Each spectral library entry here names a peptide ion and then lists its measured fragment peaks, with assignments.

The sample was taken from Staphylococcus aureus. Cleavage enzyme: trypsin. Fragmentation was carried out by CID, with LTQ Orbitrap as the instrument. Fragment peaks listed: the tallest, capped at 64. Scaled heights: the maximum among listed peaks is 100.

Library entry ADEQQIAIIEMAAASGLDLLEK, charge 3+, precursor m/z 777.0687
<pre>
299.273  8.8
389.875  9.1
398.104  8.8
398.136  8.7
502.322  18.0 "y4"
519.039  10.3
550.842  8.9
587.291  9.0
617.351  39.2 "y5"
657.325  28.4 "a6"
685.316  25.0 "b6"
692.843  45.3
696.982  9.0
715.337  16.9
728.362  67.8 "a7"
730.434  20.9 "y6"
742.354  14.8
756.352  15.3 "b7"
759.381  34.0
760.363  26.0
765.395  13.0
787.456  100.0 "y7"
791.880  11.2
852.417  10.3 "b8-17"
856.930  22.0
869.436  39.2 "b8"
874.490  60.8 "y8"
945.528  31.5 "y9"
971.490  19.1
982.522  25.6 "b9"
1016.565  10.6 "y10"
1027.532  24.3
1092.040  13.7
1201.580  10.3
1572.491  10.1
</pre>
Confidence in the match: very strong

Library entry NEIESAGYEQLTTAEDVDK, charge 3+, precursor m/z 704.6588
<pre>
210.025  14.3
244.093  11.5 "b2"
324.040  20.3
357.178  18.5 "b3"
402.517  24.0
403.515  23.9
417.235  17.7
476.235  24.9 "y4"
486.220  22.8 "b4"
493.058  23.6
524.242  14.5
583.287  10.7
605.279  55.4 "y5"
617.784  45.6
621.316  11.8
625.832  10.6
626.333  12.6
644.290  17.6 "b6"
668.308  39.2
676.316  47.7 "y6"
677.566  10.5
687.069  16.0
687.311  12.8
691.810  10.3
692.315  10.9
692.653  92.4
694.836  14.1
695.082  16.6
695.327  31.2
695.575  15.1
696.062  14.7
718.371  19.7
725.841  13.0 "y13-18^2+"
734.844  11.7 "y13^2+"
745.346  46.7
761.349  16.6
777.363  58.0 "y7"
814.376  17.0
818.870  12.3
825.919  16.7
860.396  15.2 "y8-18"
864.374  14.6 "b8"
869.395  22.2 "y16-18^2+"
873.930  10.8
874.433  19.2
874.926  23.4
876.392  11.4
878.409  100.0 "y8"
882.432  13.1
882.937  43.2
883.440  64.3
916.927  12.4
917.428  18.1
925.929  42.9 "y17-18^2+"
930.938  10.7
931.465  13.6
933.391  13.2
934.392  25.2
934.941  16.0 "y17^2+"
939.978  19.5
991.494  14.1 "y9"
993.417  11.9 "b9"
1121.474  36.7 "b10"
1196.447  14.8
</pre>
Confidence in the match: very strong

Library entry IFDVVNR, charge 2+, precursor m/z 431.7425
<pre>
178.053  3.0
189.087  2.6
208.954  1.1
210.025  6.7
217.082  9.5
233.165  30.2 "a2"
252.051  2.3
261.160  24.4 "b2"
289.162  4.5 "y2"
317.218  1.4
318.922  2.1
320.919  4.4
330.166  1.3
341.018  3.4
342.019  4.4
343.016  21.3
359.029  2.3
360.029  3.6
361.027  16.2
376.187  11.5 "b3"
388.231  18.8 "y3"
414.053  6.9
415.037  5.8
415.066  1.1
422.254  4.4
422.556  1.3
422.734  1.1 "prec-18^2+"
423.233  3.0 "prec-17^2+"
447.260  4.9 "a4"
475.255  7.4 "b4"
487.299  10.1 "y4"
531.351  2.7
532.353  4.7
537.801  1.7
574.324  2.9 "b5"
602.326  100.0 "y5"
644.434  5.7
645.437  21.1
647.349  1.4
749.394  8.5 "y6"
</pre>
Confidence in the match: very strong